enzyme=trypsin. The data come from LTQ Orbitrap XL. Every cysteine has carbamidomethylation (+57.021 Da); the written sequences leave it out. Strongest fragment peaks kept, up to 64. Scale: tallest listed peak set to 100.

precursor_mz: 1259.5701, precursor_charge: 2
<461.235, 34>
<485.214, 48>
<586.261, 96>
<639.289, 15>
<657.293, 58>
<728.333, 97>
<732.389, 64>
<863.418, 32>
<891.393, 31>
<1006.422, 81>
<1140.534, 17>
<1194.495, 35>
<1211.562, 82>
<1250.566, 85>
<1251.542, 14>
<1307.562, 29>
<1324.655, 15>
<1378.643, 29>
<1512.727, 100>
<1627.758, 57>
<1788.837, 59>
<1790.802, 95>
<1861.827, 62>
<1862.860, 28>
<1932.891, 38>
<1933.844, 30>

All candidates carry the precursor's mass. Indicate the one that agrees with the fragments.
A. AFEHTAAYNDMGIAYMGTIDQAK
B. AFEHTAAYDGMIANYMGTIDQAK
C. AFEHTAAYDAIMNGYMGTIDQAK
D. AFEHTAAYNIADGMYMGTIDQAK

B. Matching b and y ions: 12 for A, 19 for B, 14 for C and 12 for D.

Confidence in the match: confident
Identified fragments: 461.235 = y4; 485.214 = b4; 586.261 = b5; 639.289 = b6-H2O; 657.293 = b6; 728.333 = b7; 732.389 = y7; 863.418 = y8; 891.393 = b8; 1006.422 = b9; 1140.534 = y10; 1194.495 = b11; 1211.562 = y11; 1250.566 = precursor-H2O^2+; 1307.562 = b12; 1324.655 = y12; 1512.727 = y14; 1627.758 = y15; 1790.802 = y16; 1861.827 = y17; 1932.891 = y18